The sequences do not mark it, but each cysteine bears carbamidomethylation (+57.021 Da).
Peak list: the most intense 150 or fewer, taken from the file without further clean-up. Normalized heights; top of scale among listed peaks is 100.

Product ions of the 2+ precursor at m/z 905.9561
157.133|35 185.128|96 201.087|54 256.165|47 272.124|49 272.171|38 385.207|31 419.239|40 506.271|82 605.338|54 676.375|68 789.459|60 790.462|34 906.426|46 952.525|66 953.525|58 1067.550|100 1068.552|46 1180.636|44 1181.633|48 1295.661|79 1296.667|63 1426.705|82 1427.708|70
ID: LAAEMDLDYLAVSFPR
Assignment confidence: very high, 98%
Also possible: none found
Theoretical neutral mass: 1809.8971 Da
Precursor error: +0.3 ppm
Peaks accounted for:
ion	m/z
y9	1067.550
b2	185.128
y12	1426.705
y4	506.271
y11	1295.661
y12 isotope	1427.708
y6	676.375
y8	952.525
y11 isotope	1296.667
y7	789.459
y8 isotope	953.525
y5	605.338
internal AE	201.087
internal AAE	272.124
y10 isotope	1181.633
b3	256.165
y9 isotope	1068.552
y10	1180.636
y3	419.239
y2	272.171
a2	157.133
y7 isotope	790.462
b4	385.207

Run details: Metaproteomic analysis of biological traces recovered from historical garments to identify proteins from humans, microbes and other organisms. Thirteen textile samples were analysed. Experimental condition: material: biological traces on historical clothing; extract: SDS-PAGE single band, trypsin digest. Digest: trypsin. Acquisition instrument: Orbitrap Astral.